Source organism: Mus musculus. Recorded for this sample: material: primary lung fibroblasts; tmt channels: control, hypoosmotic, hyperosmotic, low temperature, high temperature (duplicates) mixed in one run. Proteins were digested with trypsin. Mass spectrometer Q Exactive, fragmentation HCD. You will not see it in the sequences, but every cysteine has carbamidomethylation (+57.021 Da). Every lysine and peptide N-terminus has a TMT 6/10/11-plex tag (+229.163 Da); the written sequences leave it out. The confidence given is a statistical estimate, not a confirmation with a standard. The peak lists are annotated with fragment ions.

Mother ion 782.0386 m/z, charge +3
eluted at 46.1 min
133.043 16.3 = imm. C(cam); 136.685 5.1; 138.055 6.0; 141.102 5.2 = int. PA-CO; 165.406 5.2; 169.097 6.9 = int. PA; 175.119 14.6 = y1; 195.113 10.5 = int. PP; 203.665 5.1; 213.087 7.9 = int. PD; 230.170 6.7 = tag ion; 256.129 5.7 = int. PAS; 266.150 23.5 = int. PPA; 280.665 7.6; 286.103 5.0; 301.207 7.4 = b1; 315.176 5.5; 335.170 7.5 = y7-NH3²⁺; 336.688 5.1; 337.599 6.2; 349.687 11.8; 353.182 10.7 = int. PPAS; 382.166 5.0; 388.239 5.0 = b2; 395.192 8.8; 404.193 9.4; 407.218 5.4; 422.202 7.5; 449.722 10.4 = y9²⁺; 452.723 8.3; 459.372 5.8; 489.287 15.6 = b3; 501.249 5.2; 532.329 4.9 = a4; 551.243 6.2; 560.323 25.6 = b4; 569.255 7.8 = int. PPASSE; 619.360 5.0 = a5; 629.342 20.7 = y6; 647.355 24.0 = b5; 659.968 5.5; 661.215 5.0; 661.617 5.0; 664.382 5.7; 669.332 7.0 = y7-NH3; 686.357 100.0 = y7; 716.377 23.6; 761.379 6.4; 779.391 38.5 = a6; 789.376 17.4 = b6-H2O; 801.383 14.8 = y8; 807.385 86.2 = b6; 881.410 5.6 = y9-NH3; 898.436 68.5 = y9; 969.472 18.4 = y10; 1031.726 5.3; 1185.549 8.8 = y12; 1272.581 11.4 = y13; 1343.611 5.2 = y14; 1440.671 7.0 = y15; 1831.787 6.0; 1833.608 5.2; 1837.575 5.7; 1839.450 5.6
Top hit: ASTASCPPASSEAPDGPTNAAR
Match confidence: very strong, 99%
Mods: only the fixed ones; Error: -1.0 ppm; Source protein: Membrane-associated phosphatidylinositol transfer protein 1 (Pitpnm1, O35954); Location: 663-684; Protein's organism: Mus musculus; Measured neutral mass: 2343.094 Da; Order not shown by the fragments: S11-E12, P17-A21